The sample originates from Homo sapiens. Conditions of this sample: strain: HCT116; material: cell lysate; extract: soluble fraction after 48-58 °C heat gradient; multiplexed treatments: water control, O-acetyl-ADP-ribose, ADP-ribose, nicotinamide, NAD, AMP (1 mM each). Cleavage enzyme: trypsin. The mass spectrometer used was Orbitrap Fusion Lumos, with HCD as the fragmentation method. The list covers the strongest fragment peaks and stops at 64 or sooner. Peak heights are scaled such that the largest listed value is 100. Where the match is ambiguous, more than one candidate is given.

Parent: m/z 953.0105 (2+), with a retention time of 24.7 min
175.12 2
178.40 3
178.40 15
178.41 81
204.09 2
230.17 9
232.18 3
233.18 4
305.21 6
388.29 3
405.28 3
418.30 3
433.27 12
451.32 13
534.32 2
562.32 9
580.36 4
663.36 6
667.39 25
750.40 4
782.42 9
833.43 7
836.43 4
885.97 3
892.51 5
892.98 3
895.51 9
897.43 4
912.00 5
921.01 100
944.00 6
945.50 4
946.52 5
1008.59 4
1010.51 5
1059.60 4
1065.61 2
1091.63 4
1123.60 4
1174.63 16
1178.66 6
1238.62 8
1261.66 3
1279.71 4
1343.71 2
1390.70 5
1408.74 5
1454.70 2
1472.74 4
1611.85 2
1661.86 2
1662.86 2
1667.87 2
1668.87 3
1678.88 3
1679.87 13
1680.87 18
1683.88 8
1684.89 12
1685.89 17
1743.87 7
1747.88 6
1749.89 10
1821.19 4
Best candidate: [+304.2071]-QETSM[+15.9949]ILDSEK[+304.2071]
Posterior probability: 99%
Modifications: a TMTpro tag on the N-terminus, oxidation on M5 and a TMTpro tag on K11 | Chemical formula: C68[13C]14H139N15[15N]4O29S | Calculated monoisotopic mass: 1904.0058 Da | Precursor mass error: +0.3 ppm | Cleavages seen: 10 of 10 | Source protein: Transport and Golgi organization protein 1 homolog (MIA3, Q5JRA6) | Protein positions: 780-790 | Organism: Homo sapiens | Precursor neutral mass: 1904.006 Da
Annotated peaks:
- y1, 451.32
- y2, 580.36
- y3, 667.39
- y4, 782.42
- y5, 895.51
- y6, 1008.59
- y9, 1343.71
- y10, 1472.74
- b1, 433.27
- b2, 562.32
- b3, 663.36
- b4, 750.40
- b5, 897.43
- b6, 1010.51
- b7, 1123.60
- b8, 1238.62
- b10, 1454.70
- y7-CH4SO, 1091.63
- y8-CH4SO, 1178.66
- y9-CH4SO, 1279.71
- y10-CH4SO, 1408.74
- b5-CH4SO, 833.43
- b6-CH4SO, 946.52
- b7-CH4SO, 1059.60
- b8-CH4SO, 1174.63
- b9-CH4SO, 1261.66
- b10-CH4SO, 1390.70
- a1, 405.28
- a2, 534.32
- precursor-CH4SO²⁺, 921.01
- precursor-H2O²⁺, 944.00
- intact tag, 305.21